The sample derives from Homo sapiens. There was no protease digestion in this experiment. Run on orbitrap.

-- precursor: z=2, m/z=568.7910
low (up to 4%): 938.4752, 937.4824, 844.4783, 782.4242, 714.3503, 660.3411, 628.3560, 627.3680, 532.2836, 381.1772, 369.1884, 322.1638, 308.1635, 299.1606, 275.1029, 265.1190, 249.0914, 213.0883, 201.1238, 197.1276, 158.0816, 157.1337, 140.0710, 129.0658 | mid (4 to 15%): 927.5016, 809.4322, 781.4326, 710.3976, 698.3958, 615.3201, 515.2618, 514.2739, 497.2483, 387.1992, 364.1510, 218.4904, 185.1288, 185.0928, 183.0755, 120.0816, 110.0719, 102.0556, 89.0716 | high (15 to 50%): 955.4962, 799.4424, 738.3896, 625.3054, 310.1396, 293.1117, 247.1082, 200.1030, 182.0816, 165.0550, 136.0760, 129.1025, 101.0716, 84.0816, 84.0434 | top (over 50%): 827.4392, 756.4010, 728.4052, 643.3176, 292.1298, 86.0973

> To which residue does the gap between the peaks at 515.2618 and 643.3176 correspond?
Here the gap is 128.0558, a match for glutamine (Q) with its residue mass of 128.0586.

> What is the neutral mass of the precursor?
1135.567 Da, where the mass equals 2 times (m/z − 1.00728).

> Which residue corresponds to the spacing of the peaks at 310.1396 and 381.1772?
Observed 71.0376, residue mass 71.0371, matched to alanine (A).

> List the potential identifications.
ETRQQLAQY - near certain

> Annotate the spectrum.
immonium E-H2O (84.04); immonium L/I (86.10); immonium Q (101.07); a1 (102.06); immonium Y (136.08); internal-LA-CO (157.13); y1 (182.08); internal-LA (185.13); internal-AQ (200.10); b2-H2O (213.09); y2-H2O (292.13); y2-NH3 (293.11); y2 (310.14); b5 2+ (322.16); y3-NH3 (364.15); b3-H2O (369.19); y3 (381.18); b3 (387.20); b4-H2O (497.25); internal-TRQQ (514.27); b4 (515.26); a5 (615.32); b5-H2O (625.31); b5 (643.32); a6 (728.41); b6-H2O (738.39); b6 (756.40); a7 (799.44); b7-H2O (809.43); b7 (827.44); a8 (927.50); b8-H2O (937.48); b8-NH3 (938.48); b8 (955.50)

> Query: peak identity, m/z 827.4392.
m/z 827.4392 is b7: the first 7 residues (ETRQQLA), charge 1+.

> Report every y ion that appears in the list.
y1, y2 and y3.

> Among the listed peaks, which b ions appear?
b3, b4, b5, b6, b7 and b8.